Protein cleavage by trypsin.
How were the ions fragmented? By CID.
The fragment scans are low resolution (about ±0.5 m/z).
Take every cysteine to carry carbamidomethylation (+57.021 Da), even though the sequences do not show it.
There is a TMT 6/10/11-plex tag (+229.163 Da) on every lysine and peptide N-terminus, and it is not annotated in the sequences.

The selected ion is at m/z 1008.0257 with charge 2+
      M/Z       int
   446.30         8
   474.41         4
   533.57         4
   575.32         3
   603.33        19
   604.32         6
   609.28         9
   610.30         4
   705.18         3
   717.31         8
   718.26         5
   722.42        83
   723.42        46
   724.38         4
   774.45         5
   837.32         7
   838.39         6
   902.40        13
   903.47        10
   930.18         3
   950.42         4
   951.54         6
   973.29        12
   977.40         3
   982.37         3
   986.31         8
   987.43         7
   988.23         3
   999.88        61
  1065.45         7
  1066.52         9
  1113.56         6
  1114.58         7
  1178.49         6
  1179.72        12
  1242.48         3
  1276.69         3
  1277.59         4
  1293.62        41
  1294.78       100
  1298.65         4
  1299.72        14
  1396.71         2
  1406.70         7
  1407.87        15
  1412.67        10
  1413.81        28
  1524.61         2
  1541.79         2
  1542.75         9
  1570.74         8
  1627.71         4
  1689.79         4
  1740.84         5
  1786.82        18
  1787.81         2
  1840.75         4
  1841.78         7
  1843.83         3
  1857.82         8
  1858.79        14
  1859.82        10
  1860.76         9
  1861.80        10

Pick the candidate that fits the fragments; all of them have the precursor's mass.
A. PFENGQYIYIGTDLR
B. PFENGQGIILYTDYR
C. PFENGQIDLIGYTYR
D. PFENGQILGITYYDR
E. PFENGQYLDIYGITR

Candidate E: PFENGQYLDIYGITR. The b and y ion matches total 14 for A, 10 for B, 11 for C, 10 for D and 19 for E.

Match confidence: 0.99
Matched peaks: 609.28 is y5 | 722.42 is y6 | 837.32 is y7 | 950.42 is y8 | 1113.56 is y9 | 1298.65 is y11 | 1412.67 is y12 | 474.41 is b2 | 603.33 is b3 | 717.31 is b4 | 774.45 is b5 | 902.40 is b6 | 1065.45 is b7 | 1178.49 is b8 | 1293.62 is b9 | 1406.70 is b10 | 1276.69 is b9-NH3 | 575.32 is a3 | 446.30 is y4 or a2 | 999.88 is p-NH3++ | 604.32 is b3 isotope | 610.30 is y5 isotope | 723.42 is y6 isotope